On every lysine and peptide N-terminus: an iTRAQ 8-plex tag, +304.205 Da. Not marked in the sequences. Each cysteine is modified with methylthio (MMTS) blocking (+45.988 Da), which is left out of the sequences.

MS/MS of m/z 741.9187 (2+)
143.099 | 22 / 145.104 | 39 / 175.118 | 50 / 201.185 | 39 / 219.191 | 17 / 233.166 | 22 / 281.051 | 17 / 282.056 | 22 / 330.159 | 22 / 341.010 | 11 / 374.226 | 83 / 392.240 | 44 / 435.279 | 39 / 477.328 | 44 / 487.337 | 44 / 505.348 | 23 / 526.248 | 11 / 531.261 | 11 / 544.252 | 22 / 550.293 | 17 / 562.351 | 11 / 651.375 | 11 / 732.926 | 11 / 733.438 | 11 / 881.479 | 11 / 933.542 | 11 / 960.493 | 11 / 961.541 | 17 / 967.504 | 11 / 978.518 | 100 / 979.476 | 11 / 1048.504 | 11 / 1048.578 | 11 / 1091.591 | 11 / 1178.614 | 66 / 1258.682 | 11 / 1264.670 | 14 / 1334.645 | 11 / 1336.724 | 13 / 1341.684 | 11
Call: SIPMTVDFIR 0.98
Modified residues: only the fixed ones; Calculated monoisotopic mass: 1481.8219 Da; Intensity explained: 36%; Observed mass: 1481.823 Da
Assigned peaks:
- 175.118: y1
- 392.240: b1
- 435.279: y3
- 477.328: a2
- 550.293: y4
- 732.926: prec-H2O++
- 933.542: b6
- 960.493: y8-H2O
- 978.518: y8
- 1048.578: b7
- 1091.591: y9

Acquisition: Sample from Homo sapiens. The sample: strain: Calu-3; material: cells. The enzyme used for digestion was trypsin. Acquisition instrument: TripleTOF 5600.